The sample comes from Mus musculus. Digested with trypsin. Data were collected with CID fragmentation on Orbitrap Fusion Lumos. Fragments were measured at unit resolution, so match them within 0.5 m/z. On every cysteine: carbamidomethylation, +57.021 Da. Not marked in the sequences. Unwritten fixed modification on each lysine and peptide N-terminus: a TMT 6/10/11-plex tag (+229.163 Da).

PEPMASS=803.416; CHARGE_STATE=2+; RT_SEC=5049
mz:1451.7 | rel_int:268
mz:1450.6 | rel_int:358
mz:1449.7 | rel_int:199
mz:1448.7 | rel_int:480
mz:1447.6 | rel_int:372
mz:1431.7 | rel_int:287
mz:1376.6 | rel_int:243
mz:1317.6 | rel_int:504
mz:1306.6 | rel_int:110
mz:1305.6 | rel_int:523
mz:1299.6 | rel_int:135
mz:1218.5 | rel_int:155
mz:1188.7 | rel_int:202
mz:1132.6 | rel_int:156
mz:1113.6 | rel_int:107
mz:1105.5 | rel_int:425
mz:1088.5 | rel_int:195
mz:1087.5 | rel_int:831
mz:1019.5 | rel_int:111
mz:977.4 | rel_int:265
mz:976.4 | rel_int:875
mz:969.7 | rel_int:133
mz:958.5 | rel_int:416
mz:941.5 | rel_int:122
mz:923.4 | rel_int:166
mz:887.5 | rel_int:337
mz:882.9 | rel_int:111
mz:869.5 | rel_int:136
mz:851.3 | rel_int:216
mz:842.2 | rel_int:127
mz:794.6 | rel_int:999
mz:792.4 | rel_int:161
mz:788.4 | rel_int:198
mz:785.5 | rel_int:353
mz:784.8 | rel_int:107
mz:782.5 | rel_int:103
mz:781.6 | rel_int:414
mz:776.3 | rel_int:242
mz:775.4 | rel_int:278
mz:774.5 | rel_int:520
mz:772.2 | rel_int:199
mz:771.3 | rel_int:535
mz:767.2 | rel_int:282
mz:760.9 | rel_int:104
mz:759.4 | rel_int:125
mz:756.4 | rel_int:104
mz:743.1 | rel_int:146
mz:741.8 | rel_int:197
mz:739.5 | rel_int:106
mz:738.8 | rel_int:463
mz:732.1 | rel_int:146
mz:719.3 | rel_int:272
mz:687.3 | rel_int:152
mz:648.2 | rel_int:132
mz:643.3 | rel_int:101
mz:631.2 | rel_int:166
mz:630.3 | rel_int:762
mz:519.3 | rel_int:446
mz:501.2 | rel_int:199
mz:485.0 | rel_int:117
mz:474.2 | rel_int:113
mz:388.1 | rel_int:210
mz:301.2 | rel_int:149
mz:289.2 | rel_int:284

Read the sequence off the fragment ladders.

Converting the precursor at m/z 803.416 (2+) to neutral mass gives 1604.817 Da.

y ions, from the C-terminus, starting at water plus a proton (19.018):
y2 289.2: +270.2 = a gap (could be N + R, in either order)
y4 519.3: +230.1 = a gap (could be D + D, or E + T, or M + V, in either order)
y5 648.2: +128.9 = E
y6 719.3: +71.1 = A
y(n) 976.4: +257.1 = a gap (could be A + W, or C(+57.02) + P, or E + Q, or R + T, in either order)
y(n) 1105.5: +129.1 = E
y(n) 1218.5: +113.0 = L/I
y(n) 1305.6: +87.1 = S
Last y ion to MH+: 300.2 = A with the terminal +229.16

From the N-terminus, the b series, with one proton (1.007) as its origin:
b1 301.2: +300.2 = A with the terminal +229.16
b2 388.1: +86.9 = S
b4 630.3: +242.2 = a gap (could be E + L/I, or N + Q, in either order)
b5 687.3: +57.0 = G
b6 774.5: +87.2 = S
b7 887.5: +113.0 = L/I
b8 958.5: +71.0 = A
b9 1087.5: +129.0 = E
b10 1188.7: +101.2 = T
b11 1317.6: +128.9 = E
b12 1431.7: +114.1 = N
Difference between MH+ less water and the last b ion: 156.1 = R

Matched peptide: ASLEGSLAETENR. Calculated mass: 1604.821 Da. The mass differences alone cannot distinguish L from I.

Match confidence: 0.99
Explained peaks:
289.2 y2+
301.2 b1+
388.1 b2+
501.2 b3+ or y4-H2O+
519.3 y4+
630.3 b4+
648.2 y5+
687.3 b5+
719.3 y6+
756.4 b6-H2O+
774.5 b6+
775.4 b6+ iso1
794.6 parent-H2O++
869.5 b7-H2O+
887.5 b7+
958.5 b8+
976.4 y9+
977.4 y9+ iso1
1087.5 b9+
1105.5 y10+
1188.7 b10+
1218.5 y11+
1299.6 b11-H2O+
1305.6 y12+
1306.6 y12+ iso1
1317.6 b11+
1431.7 b12+